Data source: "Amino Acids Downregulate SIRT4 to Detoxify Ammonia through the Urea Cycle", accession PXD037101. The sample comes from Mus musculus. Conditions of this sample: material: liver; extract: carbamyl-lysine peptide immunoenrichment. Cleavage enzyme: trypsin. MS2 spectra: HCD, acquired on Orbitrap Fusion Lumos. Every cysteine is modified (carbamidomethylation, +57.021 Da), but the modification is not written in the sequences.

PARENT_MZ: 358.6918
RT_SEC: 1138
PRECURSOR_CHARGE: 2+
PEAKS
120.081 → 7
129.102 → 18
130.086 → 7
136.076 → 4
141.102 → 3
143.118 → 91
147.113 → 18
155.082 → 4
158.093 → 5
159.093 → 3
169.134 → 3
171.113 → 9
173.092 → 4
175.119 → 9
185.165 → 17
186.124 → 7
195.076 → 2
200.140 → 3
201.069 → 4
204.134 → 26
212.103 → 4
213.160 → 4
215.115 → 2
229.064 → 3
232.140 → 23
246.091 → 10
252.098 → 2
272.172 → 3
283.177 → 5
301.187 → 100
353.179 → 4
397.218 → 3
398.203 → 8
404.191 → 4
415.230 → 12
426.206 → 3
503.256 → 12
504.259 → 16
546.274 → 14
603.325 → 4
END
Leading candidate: GLMNPGK [99%]
Modified residues: none; Calculated monoisotopic mass: 715.3687 Da; Intensity explained: 70%; Bonds covered: 5 of 6; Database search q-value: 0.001; Precursor neutral mass: 715.369 Da; Residues the ladder does not order: G1-L2
Assignments: y(1)-H2O (129.102), y(1)-NH3 (130.086), a(2) (143.118), y(1) (147.113), int PG (155.082), b(2) (171.113), y(2)-H2O (186.124), y(2) (204.134), int NP (212.103), int MN (246.091), y(3)-H2O (283.177), y(3) (301.187), y(4)-H2O (397.218), y(4)-NH3 (398.203), y(4) (415.230), y(5) (546.274)